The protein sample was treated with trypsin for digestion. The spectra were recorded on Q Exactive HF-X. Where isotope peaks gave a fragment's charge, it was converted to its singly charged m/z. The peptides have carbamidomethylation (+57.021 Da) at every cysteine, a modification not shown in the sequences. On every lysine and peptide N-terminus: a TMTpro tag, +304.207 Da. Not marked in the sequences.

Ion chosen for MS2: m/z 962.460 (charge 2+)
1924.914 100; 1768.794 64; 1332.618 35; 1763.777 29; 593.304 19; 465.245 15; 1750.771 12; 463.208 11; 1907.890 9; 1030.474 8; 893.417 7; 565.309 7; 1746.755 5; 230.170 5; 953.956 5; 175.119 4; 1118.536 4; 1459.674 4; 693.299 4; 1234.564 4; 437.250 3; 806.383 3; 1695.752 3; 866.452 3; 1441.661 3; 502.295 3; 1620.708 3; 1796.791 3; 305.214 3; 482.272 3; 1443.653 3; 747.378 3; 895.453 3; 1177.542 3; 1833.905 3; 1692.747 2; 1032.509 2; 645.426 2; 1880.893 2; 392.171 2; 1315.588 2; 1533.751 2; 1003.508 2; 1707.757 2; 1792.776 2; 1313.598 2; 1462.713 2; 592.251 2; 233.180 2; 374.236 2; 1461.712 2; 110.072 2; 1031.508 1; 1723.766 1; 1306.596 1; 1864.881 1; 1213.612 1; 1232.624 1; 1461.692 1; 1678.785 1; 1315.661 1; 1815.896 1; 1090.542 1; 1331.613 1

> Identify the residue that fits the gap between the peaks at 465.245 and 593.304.
Between the peaks lies a gap of 128.059, matching glutamine (Q), for which the residue mass is 128.059.

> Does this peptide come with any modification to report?
No, there is none to report.

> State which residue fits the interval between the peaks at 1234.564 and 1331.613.
The peaks are 97.049 apart, matching proline (P) with residue mass 97.053.

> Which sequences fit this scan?
CQPGFHSLTEAGCR
Chance of being right: 0.99

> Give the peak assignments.
175.119 is y1, 392.171 is y3, 463.208 is y4, 592.251 is y5, 693.299 is y6, 806.383 is y7, 893.417 is y8, 1030.474 is y9, 1177.542 is y10, 1234.564 is y11, 1331.613 is y12, 1459.674 is y13, 465.245 is b1, 593.304 is b2, 747.378 is b4, 1031.508 is b6, 1118.536 is b7, 1461.712 is b10, 1313.598 is y12-H2O, 1441.661 is y13-H2O, 1213.612 is b8-H2O, 437.250 is a1, 565.309 is a2, 1003.508 is a6, 1090.542 is a7, 953.956 is p-NH3++, 110.072 is imm(H), 305.214 is intact tag, 1462.713 is b10 M+1

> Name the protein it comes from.
Laminin subunit gamma-1 (LAMC1, A0A9F2N4C2), residues 416 to 429.

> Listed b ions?
b1, b2, b4, b6, b7 and b10.

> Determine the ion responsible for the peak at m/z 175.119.
Identity of m/z 175.119: y1 - the last residue (R), charge 1+.